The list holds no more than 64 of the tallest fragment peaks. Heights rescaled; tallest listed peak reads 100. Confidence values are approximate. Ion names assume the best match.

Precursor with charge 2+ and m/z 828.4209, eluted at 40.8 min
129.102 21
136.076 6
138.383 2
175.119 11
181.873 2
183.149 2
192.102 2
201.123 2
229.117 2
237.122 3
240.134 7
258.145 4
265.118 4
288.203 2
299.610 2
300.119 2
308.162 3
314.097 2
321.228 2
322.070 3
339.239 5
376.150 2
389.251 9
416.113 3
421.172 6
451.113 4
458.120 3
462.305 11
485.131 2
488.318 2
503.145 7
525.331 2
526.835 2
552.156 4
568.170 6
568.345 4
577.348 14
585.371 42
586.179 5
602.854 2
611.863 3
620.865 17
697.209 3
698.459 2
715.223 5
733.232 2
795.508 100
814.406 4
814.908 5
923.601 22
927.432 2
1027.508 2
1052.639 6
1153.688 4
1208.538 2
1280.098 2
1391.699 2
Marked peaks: {"y1": 175.119, "y2": 288.203, "y3": 389.251, "y4": 488.318, "y5": 585.371, "y6": 698.459, "y7": 795.508, "y8": 923.601, "y8^2": 462.305, "y9": 1052.639, "y10": 1153.688, "y10^2": 577.348, "y11^2": 620.865, "y12": 1391.699, "b2": 265.118, "b3": 416.113, "b4": 503.145, "b6": 733.232, "y5-NH3": 568.345, "y11-H2O^2": 611.863, "b4-H2O": 485.131, "b5-H2O": 586.179, "b6-H2O": 715.223, "a2": 237.122, "internal VT": 201.123, "internal EK-H2O": 240.134, "internal EK": 258.145, "internal KPI": 339.239, "immonium Y": 136.076}
Call: YTC(triox)STEKPIPVTIR
Probability: 0.90
Mods: trioxidation on C3 | Chemical formula: C71H118N18O25S | Species: Aspergillus brasiliensis | Neutral mass: 1654.827 Da

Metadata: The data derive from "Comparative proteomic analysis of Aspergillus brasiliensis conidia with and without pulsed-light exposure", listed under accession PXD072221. The sample under study is from Aspergillus brasiliensis CBS 101740. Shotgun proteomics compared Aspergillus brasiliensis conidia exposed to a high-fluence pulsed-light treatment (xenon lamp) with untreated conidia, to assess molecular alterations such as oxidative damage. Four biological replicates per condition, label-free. Sample conditions: strain: CBS 101740; material: conidia; treatment: pulsed light; dose: 1.24 J/cm2. Cleaved with trypsin. Note that the instrument was Q Exactive HF.